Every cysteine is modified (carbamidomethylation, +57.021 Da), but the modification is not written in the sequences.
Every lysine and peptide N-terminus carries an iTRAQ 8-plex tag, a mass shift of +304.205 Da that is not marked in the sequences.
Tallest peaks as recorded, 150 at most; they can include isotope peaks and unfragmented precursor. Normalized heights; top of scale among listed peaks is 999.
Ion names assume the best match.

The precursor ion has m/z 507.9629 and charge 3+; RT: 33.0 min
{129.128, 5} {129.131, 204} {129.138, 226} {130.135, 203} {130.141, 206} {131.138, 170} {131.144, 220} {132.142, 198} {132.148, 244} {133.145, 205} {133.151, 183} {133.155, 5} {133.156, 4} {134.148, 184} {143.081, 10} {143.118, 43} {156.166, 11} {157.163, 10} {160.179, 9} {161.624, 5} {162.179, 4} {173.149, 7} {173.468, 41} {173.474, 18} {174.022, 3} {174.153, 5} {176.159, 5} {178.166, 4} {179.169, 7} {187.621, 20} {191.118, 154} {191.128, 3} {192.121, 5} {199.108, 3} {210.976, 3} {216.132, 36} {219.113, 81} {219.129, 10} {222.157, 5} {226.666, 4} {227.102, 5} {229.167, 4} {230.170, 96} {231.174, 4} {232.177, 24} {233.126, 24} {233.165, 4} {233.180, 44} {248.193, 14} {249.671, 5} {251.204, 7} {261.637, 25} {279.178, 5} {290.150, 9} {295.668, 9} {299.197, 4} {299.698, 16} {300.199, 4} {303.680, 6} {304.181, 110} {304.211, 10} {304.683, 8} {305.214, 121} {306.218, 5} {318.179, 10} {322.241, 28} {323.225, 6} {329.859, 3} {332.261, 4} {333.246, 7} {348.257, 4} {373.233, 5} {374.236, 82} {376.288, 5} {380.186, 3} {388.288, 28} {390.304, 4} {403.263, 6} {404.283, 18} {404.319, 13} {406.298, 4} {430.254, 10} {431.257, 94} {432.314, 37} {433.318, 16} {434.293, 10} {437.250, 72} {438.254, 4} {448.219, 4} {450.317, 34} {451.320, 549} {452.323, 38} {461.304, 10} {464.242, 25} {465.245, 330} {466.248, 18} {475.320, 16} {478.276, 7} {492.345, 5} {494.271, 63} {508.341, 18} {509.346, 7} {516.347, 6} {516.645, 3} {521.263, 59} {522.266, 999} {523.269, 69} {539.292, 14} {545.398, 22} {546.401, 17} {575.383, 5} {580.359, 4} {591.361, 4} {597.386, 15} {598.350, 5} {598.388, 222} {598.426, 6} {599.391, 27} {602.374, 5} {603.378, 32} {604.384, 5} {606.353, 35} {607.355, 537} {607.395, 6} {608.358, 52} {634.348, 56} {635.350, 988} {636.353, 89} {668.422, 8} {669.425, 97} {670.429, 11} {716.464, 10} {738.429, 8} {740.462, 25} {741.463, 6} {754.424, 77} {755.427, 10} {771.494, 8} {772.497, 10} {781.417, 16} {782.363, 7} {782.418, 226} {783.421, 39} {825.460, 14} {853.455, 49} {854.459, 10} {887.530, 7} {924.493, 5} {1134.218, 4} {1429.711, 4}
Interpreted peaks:
  451.320 y1
  598.388 y2
  299.698 y2++
  669.425 y3
  740.462 y4
  887.530 y5
  465.245 b1
  522.266 b2
  635.350 b3
  782.418 b4
  853.455 b5
  924.493 b6
  434.293 y1-NH3
  437.250 a1
  494.271 a2
  607.355 a3
  754.424 a4
  825.460 a5
  143.081 internal AA
  191.118 internal FA-CO
  219.113 internal FA
  290.150 internal FAA
  318.179 internal GIF
  305.214 cleaved tag
  192.121 internal FA-CO 13C
  300.199 y2++ 13C
  306.218 cleaved tag 13C
  438.254 a1 13C
  452.323 y1 13C
  466.248 b1 13C
  523.269 b2 13C
  599.391 y2 13C
  608.358 a3 13C
  636.353 b3 13C
  670.429 y3 13C
  741.463 y4 13C
  755.427 a4 13C
  783.421 b4 13C
  854.459 b5 13C
Rank 1: CGIFAAFK [99%]
PTMs: only the fixed ones
Calculated mass: 1520.8635 Da
From protein: Asparagine synthetase [glutamine-hydrolyzing] 2 (ASN2, P49090)
Protein positions: 2-9

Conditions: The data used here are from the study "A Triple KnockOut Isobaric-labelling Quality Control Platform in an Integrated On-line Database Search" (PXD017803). The sample originates from Saccharomyces cerevisiae. Proteolysis was carried out with trypsin. Fragmentation = HCD.